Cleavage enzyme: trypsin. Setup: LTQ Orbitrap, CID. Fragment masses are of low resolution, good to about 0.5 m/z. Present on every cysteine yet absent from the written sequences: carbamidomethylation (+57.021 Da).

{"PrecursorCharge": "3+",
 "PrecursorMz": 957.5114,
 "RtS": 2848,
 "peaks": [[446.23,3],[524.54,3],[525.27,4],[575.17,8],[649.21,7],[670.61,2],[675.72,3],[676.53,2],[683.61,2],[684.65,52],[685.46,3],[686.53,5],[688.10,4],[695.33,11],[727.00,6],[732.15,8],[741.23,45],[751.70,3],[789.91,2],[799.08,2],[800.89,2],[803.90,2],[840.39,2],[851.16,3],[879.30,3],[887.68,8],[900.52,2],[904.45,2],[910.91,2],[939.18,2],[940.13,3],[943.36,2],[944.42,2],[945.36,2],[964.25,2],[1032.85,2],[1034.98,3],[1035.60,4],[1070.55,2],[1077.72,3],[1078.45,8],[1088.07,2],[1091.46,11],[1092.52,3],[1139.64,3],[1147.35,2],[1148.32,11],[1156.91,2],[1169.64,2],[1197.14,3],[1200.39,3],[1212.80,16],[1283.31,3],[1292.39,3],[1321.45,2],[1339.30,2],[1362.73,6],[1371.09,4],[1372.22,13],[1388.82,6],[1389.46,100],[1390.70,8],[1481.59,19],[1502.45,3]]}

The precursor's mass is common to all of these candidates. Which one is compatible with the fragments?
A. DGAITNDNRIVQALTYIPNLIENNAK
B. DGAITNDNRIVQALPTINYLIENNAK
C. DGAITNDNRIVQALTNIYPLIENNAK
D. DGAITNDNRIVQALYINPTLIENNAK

B, peptide DGAITNDNRIVQALPTINYLIENNAK.

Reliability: 99%
Annotation:
* 1389.46 = y12
* 684.65 = b13 2+
* 741.23 = b14 2+
* 1481.59 = b14
* 1212.80 = b22 2+
* 1148.32 = b21 2+
* 695.33 = y12 2+
* 887.68 = b17-H2O 2+
* 575.17 = y5
* 1078.45 = y9
* 1362.73 = b25 2+
* 688.10 = y6
* 751.70 = y13 2+
* 446.23 = y4
* 1292.39 = y11
* 789.91 = b15 2+
* 939.18 = b9-H2O
* 964.25 = y8
* 840.39 = b16 2+